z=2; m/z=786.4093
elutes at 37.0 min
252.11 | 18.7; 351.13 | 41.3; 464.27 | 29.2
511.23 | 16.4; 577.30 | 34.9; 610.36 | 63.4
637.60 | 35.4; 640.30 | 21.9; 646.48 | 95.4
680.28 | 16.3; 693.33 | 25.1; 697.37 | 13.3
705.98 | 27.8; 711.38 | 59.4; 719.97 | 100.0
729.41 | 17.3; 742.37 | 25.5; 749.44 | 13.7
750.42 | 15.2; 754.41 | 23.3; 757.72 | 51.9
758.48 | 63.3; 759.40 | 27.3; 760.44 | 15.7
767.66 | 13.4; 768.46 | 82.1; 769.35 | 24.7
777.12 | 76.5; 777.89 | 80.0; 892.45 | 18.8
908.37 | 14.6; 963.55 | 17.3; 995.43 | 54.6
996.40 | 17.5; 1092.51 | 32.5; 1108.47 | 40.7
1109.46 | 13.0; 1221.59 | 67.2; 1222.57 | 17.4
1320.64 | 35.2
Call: NHVIISIDAEKAFD
Probability correct: 99%
Runners-up: none in contention
Modifications: none | Error: +3.1 ppm | Intensity explained: 53% | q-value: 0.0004 | Measured neutral mass: 1570.804 Da | Peptide ends: one end was not made by the enzyme
Annotated peaks:
  680.28 y_6+
  908.37 y_8+ +ID
  995.43 y_9+ +S
  1108.47 y_10+ +I
  1221.59 y_11+ +I
  1320.64 y_12+ +V
  729.41 y_13++ +H
  252.11 b_2+ +NH
  351.13 b_3+ +V
  464.27 b_4+ +I
  577.30 b_5+ +I
  892.45 b_8+ +SID
  963.55 b_9+ +A
  1092.51 b_10+ +E
  646.48 b_12++ +KA
  719.97 b_13++ +F
  749.44 a_7+
  777.12 parent-H2O++
  996.40 y_9+ isotope
  1109.46 y_10+ isotope
  1222.57 y_11+ isotope

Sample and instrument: Recorded for this sample: run type: standard; material: synthetic tryptic peptide pool. Spectra were acquired by CID fragmentation; the instrument was Orbitrap Fusion ETD. Low-resolution MS/MS; allow 0.5 m/z on fragment masses. Material: synthetic peptides.